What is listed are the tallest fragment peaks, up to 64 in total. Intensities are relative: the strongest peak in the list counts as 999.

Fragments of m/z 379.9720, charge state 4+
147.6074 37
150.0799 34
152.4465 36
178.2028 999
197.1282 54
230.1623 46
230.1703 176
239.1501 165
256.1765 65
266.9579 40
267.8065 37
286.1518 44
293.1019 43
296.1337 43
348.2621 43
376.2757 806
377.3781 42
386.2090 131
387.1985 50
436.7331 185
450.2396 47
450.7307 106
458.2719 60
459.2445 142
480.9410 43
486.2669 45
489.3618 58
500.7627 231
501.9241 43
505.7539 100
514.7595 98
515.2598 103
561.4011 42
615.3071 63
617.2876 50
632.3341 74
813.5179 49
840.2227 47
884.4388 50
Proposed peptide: VRTEEREQIK[+229.1629]
Confidence: confident
Formula: C61[13C]4H114N19[15N]O21 | Calculated mass: 1515.8572 Da | Precursor mass error: +1.1 ppm | Explained intensity: 45% | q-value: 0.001 | Order not fixed by the main ion series: V1-R2, T3-E4
Peak annotations: 230.1703 (whole tag); 239.1501 (b2-NH3); 256.1765 (b2); 376.2757 (y1); 386.2090 (b6++); 387.1985 (int RTE); 450.7307 (b7++); 458.2719 (a4); 486.2669 (b4); 489.3618 (y2); 505.7539 (b8-H2O++); 514.7595 (b8++); 515.2598 (b8++ isotope); 615.3071 (b5)

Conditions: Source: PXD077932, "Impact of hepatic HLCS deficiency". Sample source (organism): Mus musculus. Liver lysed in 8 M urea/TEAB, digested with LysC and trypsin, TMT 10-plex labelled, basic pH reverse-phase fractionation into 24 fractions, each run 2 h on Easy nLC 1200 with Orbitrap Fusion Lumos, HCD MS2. Conditions of this sample: run type: fraction series; material: liver; genotype: Hlcs floxed; time: 24 h fasted; tmt mix: eGFP-injected control and iCre-injected Hlcs liver knockout; fraction: 14. Digestion of the proteins employed trypsin. Mass spectrometer Orbitrap Fusion Lumos, fragmentation HCD.